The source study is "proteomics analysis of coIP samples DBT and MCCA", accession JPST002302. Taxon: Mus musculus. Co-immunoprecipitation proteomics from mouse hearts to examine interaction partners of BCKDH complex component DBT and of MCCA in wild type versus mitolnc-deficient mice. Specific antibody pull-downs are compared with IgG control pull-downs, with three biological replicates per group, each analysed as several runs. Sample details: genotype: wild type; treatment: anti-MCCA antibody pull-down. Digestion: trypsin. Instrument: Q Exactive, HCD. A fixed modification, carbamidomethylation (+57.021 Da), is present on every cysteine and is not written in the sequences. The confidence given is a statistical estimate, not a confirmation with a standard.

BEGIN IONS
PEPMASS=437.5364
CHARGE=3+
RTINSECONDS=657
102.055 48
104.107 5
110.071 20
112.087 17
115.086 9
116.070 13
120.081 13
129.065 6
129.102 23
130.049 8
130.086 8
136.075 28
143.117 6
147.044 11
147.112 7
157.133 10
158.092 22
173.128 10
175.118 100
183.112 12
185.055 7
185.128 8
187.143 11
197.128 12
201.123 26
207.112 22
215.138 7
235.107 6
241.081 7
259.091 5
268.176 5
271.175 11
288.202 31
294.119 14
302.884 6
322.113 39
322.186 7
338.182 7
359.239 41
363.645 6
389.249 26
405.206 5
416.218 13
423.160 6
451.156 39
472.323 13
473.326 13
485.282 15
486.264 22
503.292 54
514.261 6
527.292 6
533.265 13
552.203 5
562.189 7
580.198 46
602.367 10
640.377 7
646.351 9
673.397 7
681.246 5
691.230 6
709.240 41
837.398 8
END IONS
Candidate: SN(-17.03)HEEEVNTLR (70%)
Peak identities: 175.118 y(1); 503.292 y(4); 102.055 imm(E); 580.198 b(5); 709.240 b(6); 451.156 b(4); 322.113 b(3); 288.202 y(2); 389.249 y(3); 486.264 y(4)-NH3; 158.092 y(1)-NH3; 110.071 imm(H); 112.087 imm(R-NH3); 485.282 y(4)-H2O; 294.119 a(3); 197.128 internal-TL-H2O; 187.143 internal-TL-CO; 271.175 y(2)-NH3; 562.189 b(5)-H2O; 241.081 internal-EE-H2O; 185.055 b(2); 215.138 internal-TL; 691.230 b(6)-H2O; 423.160 a(4); 681.246 a(6); 259.091 internal-EE; 552.203 a(5)